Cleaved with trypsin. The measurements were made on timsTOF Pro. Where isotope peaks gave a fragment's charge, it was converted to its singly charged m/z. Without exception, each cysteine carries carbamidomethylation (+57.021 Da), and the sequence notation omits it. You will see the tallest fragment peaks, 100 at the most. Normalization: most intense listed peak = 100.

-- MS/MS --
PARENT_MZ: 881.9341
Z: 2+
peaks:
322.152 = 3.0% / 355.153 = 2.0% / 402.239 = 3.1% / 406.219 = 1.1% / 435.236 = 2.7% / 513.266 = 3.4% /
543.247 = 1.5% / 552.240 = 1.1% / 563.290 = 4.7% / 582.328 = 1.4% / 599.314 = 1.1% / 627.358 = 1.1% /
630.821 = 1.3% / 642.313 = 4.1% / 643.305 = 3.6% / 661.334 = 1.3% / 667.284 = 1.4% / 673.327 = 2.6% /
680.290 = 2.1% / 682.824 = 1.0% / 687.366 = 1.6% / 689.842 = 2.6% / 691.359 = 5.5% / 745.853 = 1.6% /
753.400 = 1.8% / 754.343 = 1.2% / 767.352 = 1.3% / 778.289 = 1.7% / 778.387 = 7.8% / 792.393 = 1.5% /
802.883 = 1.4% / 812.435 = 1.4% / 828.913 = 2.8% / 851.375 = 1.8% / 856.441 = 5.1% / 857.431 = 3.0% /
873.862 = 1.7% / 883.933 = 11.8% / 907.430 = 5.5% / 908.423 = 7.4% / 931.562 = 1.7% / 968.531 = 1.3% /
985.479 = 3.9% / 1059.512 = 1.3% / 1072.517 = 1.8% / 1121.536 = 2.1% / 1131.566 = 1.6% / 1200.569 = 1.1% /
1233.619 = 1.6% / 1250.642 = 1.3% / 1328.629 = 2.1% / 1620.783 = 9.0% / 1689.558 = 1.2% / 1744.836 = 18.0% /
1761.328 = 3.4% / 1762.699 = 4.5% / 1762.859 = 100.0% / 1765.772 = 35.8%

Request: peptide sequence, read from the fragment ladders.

The precursor has m/z 881.9341 and charge 2+, which gives a neutral mass of 1761.854 Da.

y ladder as read from the C-terminus, with water plus a proton (19.018) as the base:
y2 322.152: +303.134 = a gap, perhaps M(+15.99) + R
y3 435.236: +113.084 = L/I
y4 563.290: +128.054 = Q
y5 691.359: +128.069 = Q
y6 778.387: +87.028 = S
y7 907.430: +129.043 = E
y? 1620.783: +713.353 = an open gap
Gap from the last y ion to MH+: 142.08 = a gap consistent with A + A

The b-ion series, read from the N-terminus, with a start of 1.007 (one proton):
b? 513.266: +512.259 = an open gap
b? 642.313: +129.047 = E
b? 856.441: +214.128 = a gap, perhaps L/I + T
b? 985.479: +129.038 = E
b? 1072.517: +87.038 = S
b? 1200.569: +128.052 = Q
b? 1328.629: +128.060 = Q
Spacing between the final b ion and MH+ minus water: 416.22 = an open gap

The complement of y 1620.783 lies 370.18 from b 513.266: an open gap

These singly charged ions give only part of the sequence: [gap 142.08][gap 370.18]E[gap 214.128]ESQQL[gap 303.134]. Any L could be I.

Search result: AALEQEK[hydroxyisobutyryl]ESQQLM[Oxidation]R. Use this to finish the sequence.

142.08: AA, 142.074 by calculation
370.18: LEQ, 370.185 by calculation
214.128: K[hydroxyisobutyryl], 214.132 by calculation
303.134: M[Oxidation]R, 303.137 by calculation
Whole peptide: calculated 1761.857 Da, measured 1761.854.

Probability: 90%
Fragment annotation:
| m/z | ion |
|---|---|
| 322.15 | y2 |
| 435.24 | y3 |
| 513.27 | b5 |
| 563.29 | y4 |
| 627.36 | y5-CH4SO |
| 642.31 | b6 |
| 689.84 | y10 2+ |
| 691.36 | y5 |
| 745.85 | y11-NH3 2+ |
| 754.34 | y11 2+ |
| 778.39 | y6 |
| 856.44 | b7 |
| 907.43 | y7 |
| 985.48 | b8 |
| 1072.52 | b9 |
| 1200.57 | b10 |
| 1328.63 | b11 |
| 1620.78 | y12 |
| 1762.86 | precursor |